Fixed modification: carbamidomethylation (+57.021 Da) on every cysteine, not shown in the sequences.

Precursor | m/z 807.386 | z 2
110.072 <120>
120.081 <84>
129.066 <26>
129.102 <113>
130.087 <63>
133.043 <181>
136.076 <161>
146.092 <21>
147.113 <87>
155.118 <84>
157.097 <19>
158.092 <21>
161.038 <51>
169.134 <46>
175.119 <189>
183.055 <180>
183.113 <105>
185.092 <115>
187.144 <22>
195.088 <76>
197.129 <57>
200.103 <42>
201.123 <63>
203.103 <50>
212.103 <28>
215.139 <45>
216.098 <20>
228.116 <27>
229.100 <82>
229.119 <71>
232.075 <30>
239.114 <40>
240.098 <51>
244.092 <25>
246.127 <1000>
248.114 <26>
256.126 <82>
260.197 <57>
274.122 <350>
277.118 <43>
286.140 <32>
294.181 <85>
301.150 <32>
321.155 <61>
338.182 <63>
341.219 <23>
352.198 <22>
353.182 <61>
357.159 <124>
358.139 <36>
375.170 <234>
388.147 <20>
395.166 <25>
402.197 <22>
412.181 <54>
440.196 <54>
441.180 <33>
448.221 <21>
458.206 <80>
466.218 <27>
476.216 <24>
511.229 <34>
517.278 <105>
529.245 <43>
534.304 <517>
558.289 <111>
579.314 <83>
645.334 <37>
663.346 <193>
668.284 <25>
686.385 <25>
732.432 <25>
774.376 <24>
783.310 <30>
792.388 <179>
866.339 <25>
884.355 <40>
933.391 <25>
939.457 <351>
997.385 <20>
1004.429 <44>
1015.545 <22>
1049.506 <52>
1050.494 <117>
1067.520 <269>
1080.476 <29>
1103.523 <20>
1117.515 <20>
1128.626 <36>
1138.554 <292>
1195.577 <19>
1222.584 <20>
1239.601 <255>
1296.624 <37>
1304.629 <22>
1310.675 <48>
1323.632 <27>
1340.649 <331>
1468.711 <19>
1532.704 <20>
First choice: CLTTAQFEEPVYR - very high, 99%
Cleavages seen: 10 of 12
Residues the ladder does not order: C1-L2, P10-V11
Marked peaks:
120.081,imm(F)
133.043,a1
136.076,imm(Y)
158.092,y1-NH3
169.134,internal PV-CO
175.119,y1
185.092,internal TT-H2O
187.144,internal LT-CO
197.129,internal PV
200.103,internal AQ
203.103,internal TT
215.139,internal LT
246.127,a2
274.122,b2
277.118,internal FE
301.150,internal TAQ
321.155,y2-NH3
338.182,y2
357.159,b3-H2O
375.170,b3
402.197,internal TTAQ
448.221,a4
458.206,b4-H2O
476.216,b4
517.278,y4-NH3
529.245,b5-H2O
534.304,y4
645.334,y5-H2O
663.346,y5
774.376,y6-H2O
792.388,y6
939.457,y7
1049.506,y8-H2O
1050.494,y8-NH3
1067.520,y8
1080.476,b9
1138.554,y9
1222.584,y10-NH3
1239.601,y10
1323.632,y11-NH3
1340.649,y11

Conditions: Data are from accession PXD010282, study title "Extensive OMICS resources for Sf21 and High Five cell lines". Species in the dataset: Spodoptera frugiperda and Trichoplusia ni. The sample: strain: Sf21; material: cells; extract: tryptic peptides, high pH reversed-phase prefractionated; method: MaxQuant Andromeda peak list, HCD FTMS. The digesting enzyme was trypsin. Charge deconvolution was applied to those fragments whose charge was readable.